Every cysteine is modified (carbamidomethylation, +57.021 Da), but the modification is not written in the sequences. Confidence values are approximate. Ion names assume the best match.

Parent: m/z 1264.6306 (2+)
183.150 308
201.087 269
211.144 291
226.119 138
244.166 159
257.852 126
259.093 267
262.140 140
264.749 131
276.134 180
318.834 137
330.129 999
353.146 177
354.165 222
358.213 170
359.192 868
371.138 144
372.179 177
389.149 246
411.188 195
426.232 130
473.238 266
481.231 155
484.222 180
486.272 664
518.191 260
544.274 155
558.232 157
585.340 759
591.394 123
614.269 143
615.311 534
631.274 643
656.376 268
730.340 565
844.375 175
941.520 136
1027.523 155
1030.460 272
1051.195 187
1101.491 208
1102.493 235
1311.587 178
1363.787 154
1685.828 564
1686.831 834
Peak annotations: 262.140 [y2], 330.129 [internal-AEE], 354.165 [internal-EEI-18], 358.213 [internal-PLF], 359.192 [y3], 372.179 [internal-EEI], 389.149 [internal-GMAE], 473.238 [y4], 484.222 [b5-18], 486.272 [internal-PLFQ], 544.274 [y5], 585.340 [internal-PLFQV], 615.311 [y6], 631.274 [b6], 656.376 [internal-PLFQVA], 730.340 [y7], 844.375 [y8], 1030.460 [y9], 1101.491 [y10], 1102.493 [y10 iso1], 1311.587 [y12-17], 1685.828 [y15], 1686.831 [y15 iso1]
Best match: IGMAEEIVPLFQVAWNDAANPDK (0.99)
Molecular formula: C114H174N28O35S; Calculated monoisotopic mass: 2527.2417 Da; Share of listed intensity explained: 69%; Cleavages seen: 11 of 22; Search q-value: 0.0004; From protein: Acetyl-CoA carboxylase (ACC1, Q00955); Location: 1629-1651; Taxon: Saccharomyces cerevisiae; Precursor neutral mass: 2527.247 Da; Order not fixed by the main ion series: I1-E6, I7-V8, P9-V13, D22-K23

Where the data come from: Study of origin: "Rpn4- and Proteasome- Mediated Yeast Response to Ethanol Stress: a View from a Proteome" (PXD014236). Organism(s): Saccharomyces cerevisiae. Conditions of this sample: medium: YPD. Proteolysis: trypsin. MS/MS acquired on Q Exactive HF.